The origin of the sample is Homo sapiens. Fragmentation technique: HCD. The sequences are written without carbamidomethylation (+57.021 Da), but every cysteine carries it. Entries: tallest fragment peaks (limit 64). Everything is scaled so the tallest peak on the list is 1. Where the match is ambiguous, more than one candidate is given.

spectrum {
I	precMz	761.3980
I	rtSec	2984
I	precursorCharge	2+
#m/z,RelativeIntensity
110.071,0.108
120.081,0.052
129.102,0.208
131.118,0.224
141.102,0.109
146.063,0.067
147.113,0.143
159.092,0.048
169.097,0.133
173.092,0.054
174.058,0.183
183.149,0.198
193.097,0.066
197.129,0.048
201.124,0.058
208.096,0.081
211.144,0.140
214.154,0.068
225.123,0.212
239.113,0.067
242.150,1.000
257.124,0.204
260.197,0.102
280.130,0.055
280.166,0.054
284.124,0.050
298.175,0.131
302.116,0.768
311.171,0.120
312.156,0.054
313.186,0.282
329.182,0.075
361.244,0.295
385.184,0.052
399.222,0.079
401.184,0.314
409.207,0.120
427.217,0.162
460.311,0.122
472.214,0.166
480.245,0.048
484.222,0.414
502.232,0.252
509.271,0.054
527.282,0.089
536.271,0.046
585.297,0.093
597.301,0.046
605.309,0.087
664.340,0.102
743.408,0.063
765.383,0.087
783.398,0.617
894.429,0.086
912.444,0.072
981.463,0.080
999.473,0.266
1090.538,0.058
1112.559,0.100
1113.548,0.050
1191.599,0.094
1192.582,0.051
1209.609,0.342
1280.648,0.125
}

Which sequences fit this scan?
LQAPLSEPTLSQHT, 99%

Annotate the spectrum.
110.071 imm(H)
141.102 int AP-CO
169.097 int AP
183.149 int PL-CO
201.124 int LS
211.144 int PL
214.154 a2
225.123 b2-NH3
239.113 y2-H2O
242.150 b2
257.124 y2
280.166 int PLS-H2O
298.175 int PLS
311.171 int LSQ-H2O
313.186 b3
329.182 int LSQ
385.184 y3
399.222 int PTLS
427.217 int PLSE
472.214 y4
527.282 int PTLSQ
585.297 y5
605.309 y11 2+
664.340 int PTLSQH
765.383 y7-H2O
783.398 y7
894.429 y8-H2O
912.444 y8
981.463 y9-H2O
999.473 y9
1112.559 y10
1191.599 y11-H2O
1192.582 y11-NH3
1209.609 y11
1280.648 y12

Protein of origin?
Transmembrane protein 214 (TMEM214, Q6NUQ4), residues 153 to 166.

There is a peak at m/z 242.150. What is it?
Peak at m/z 242.150, assigned b2: the first 2 residues (LQ), charge 1+.

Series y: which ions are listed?
y2, y3, y4, y5, y7, y8, y9, y10, y11 and y12.

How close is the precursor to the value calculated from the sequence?
Referenced to the computed m/z of 761.3990, the error is -1.3 ppm.